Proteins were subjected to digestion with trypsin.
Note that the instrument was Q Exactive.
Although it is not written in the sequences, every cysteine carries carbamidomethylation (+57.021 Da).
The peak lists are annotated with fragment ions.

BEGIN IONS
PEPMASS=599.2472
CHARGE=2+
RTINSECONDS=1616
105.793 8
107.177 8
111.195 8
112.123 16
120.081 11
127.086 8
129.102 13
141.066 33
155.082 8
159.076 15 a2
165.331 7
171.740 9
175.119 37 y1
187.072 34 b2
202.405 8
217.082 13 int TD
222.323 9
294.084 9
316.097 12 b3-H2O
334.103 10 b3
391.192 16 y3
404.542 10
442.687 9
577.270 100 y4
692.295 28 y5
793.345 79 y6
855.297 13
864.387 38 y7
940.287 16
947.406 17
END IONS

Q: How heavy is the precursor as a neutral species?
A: In daltons, 1196.480, from (m/z − 1.00728) × 2.

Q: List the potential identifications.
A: GEM[+15.9949]ATDWSER 0.99